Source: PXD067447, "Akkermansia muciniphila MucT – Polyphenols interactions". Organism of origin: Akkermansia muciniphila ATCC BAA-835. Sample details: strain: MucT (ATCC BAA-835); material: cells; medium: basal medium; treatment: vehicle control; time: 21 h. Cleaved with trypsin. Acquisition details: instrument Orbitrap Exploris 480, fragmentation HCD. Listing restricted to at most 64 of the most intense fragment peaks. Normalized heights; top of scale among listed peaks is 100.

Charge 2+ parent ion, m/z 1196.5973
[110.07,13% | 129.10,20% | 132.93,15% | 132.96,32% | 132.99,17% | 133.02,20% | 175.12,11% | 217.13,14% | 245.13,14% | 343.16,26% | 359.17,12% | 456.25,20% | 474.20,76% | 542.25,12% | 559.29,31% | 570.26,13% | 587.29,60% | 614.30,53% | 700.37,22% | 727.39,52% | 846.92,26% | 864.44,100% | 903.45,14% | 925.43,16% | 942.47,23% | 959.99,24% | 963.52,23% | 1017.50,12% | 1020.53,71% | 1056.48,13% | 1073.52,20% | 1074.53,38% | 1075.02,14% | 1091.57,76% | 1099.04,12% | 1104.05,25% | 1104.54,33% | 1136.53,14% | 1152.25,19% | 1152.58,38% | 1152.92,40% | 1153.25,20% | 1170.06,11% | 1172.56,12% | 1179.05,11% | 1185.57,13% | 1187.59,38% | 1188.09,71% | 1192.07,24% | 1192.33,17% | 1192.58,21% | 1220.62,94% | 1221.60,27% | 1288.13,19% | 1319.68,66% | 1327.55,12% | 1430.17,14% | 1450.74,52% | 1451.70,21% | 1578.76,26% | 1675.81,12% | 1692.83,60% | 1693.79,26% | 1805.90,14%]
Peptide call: MINDLINQMVEAGVHLGH[Oxidation]QTR (confidence 99%)
Monoisotopic mass: 2391.1787 Da
Explained intensity: 70%
Protein: Small ribosomal subunit protein uS2 (rpsB, B2UPX6)
Neutral mass: 2391.180 Da
Order not shown by the fragments: M1-I2, G17-T20
Interpreted peaks: 864.44 [y7]; 1220.62 [y11]; 474.20 [b4]; 1091.57 [y10]; 1020.53 [y9]; 1188.09 [parent-NH3^2+]; 1319.68 [y12]; 587.29 [b5]; 1692.83 [y15]; 614.30 [y5]; 727.39 [y6]; 1450.74 [y13]; 1074.53 [y19^2+]; 1187.59 [parent-H2O^2+]; 559.29 [a5]; 343.16 [internal IND]; 1578.76 [y14]; 846.92 [y15^2+]; 959.99 [y17^2+]; 942.47 [b8]; 963.52 [y8]; 700.37 [b6]; 1073.52 [b9]; 925.43 [b8-NH3]; 217.13 [a2]; 1805.90 [y16]; 903.45 [y16^2+]; 245.13 [b2]; 570.26 [b5-NH3]; 110.07 [H immonium]; 1056.48 [b9-NH3]; 1017.50 [y18^2+]; 1675.81 [y15-NH3]; 1172.56 [b10]; 359.17 [b3]; 175.12 [y1]